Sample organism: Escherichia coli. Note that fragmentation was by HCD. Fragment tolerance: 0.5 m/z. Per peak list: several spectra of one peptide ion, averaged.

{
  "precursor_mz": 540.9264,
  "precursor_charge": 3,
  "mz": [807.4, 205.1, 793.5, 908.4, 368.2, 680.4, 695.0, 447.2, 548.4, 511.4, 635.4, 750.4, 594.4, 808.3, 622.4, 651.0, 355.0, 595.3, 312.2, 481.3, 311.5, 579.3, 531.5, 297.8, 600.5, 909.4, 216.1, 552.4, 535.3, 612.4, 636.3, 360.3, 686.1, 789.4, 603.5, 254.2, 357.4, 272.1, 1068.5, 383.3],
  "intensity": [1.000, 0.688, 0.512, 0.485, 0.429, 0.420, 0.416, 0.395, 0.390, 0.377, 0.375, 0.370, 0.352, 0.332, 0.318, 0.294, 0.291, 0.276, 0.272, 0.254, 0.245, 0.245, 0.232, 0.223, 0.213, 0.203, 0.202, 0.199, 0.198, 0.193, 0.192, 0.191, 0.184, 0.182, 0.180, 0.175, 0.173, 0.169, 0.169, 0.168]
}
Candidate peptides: {"TMPGVNLTGN[Deamidated]STSGQR": "almost certain"}
Mods: deamidation on N10 | Order not fixed by the main ion series: T1-M2, P3-N6, G14-R16
Fragment assignments: y3 +GQR at 360.3, y4 +S at 447.2, y5 +T at 548.4, y6 +S at 635.4, y7 +N[Deamidated] at 750.4, y8 +G at 807.4, y9 +T at 908.4, y10²⁺ +L at 511.4, y14²⁺ at 695.0, b7²⁺ at 357.4, y8-H2O at 789.4, y14-H2O²⁺ at 686.1, b3-H2O at 312.2, b13-H2O²⁺ at 622.4, b14-H2O²⁺ at 651.0, a2 at 205.1, parent-H2O³⁺ at 535.3, y6 M+1 at 636.3, y8 M+1 at 808.3, y9 M+1 at 909.4